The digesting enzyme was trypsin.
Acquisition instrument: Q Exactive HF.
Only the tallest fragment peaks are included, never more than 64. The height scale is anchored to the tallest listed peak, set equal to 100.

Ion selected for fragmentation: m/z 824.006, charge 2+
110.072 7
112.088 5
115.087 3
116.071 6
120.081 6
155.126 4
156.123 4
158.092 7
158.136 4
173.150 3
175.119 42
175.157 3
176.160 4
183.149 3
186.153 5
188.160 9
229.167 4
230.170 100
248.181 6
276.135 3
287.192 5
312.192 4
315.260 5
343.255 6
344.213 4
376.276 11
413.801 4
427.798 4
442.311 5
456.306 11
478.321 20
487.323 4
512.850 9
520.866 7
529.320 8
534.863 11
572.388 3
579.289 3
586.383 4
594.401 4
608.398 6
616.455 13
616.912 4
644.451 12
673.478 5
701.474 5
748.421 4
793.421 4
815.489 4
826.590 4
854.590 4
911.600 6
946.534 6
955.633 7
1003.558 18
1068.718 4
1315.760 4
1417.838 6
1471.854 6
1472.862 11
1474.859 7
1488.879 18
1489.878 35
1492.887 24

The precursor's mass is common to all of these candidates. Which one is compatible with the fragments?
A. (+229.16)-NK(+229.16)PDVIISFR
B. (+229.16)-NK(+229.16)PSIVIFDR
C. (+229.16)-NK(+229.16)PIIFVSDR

Final answer: C, (+229.16)-NK(+229.16)PIIFVSDR.

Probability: 99%
Ions assigned: 112.09 [imm(R-NH3)] | 120.08 [imm(F)] | 158.09 [y1-NH3] | 175.12 [y1] | 230.17 [tag ion] | 344.21 [b1] | 512.85 [b5^2+] | 586.38 [b6^2+] | 673.48 [a2] | 701.47 [b2] | 815.49 [p-NH3^2+] | 911.60 [b4] | 946.53 [y8]